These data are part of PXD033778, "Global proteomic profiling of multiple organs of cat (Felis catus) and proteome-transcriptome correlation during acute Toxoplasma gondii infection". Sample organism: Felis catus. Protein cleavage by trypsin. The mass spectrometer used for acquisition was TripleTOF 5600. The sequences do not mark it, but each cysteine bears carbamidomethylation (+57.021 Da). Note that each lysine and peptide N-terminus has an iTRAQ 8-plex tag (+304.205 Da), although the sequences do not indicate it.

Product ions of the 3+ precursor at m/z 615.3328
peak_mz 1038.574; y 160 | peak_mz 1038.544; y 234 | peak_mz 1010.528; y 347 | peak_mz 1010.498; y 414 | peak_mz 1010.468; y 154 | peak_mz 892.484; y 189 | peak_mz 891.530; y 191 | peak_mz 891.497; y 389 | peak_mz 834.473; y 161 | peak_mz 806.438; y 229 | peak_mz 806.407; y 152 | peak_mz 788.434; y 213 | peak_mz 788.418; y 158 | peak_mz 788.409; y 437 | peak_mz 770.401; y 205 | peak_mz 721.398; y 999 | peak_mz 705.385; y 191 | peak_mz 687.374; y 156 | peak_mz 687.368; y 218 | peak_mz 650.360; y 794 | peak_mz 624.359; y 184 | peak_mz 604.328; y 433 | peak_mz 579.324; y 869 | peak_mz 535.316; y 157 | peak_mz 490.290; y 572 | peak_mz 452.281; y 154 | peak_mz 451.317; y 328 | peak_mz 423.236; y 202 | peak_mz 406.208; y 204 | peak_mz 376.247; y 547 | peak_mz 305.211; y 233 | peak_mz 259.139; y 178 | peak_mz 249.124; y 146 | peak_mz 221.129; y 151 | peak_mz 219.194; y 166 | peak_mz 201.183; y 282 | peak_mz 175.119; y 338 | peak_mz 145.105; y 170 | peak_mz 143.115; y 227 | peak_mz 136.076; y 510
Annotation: 175.119 y1 +R, 423.236 y3 +FT, 579.324 y5 +GV, 650.360 y6 +A, 721.398 y7 +A, 834.473 y8 +L, 891.497 y9 +G, 1038.574 y10 +F, 376.247 b1 +A, 490.290 b2 +N, 604.328 b3 +N, 705.385 b4 +T, 806.438 b5 +T, 1010.528 b7 +FG, 259.139 y2-NH3, 406.208 y3-NH3, 687.374 b4-H2O, 788.418 b5-H2O, 221.129 int TF-CO, 249.124 int TF, 305.211 whole tag
Peptide candidates:
1) ANNTTFGLAAGVFTR | confident
Chemical formula: C75[13C]7H130N23[15N]O24 | Precursor error: -7.0 ppm | Matched intensity: 62% | Backbone bonds with an ion: 12 of 14 | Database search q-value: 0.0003 | Source protein: Aldehyde dehydrogenase domain-containing protein (ALDH9A1, A0ABI7W1L9) | Location: 391-405 | Precursor neutral mass: 1842.977 Da | Order not fixed by the main ion series: G11-V12, F13-T14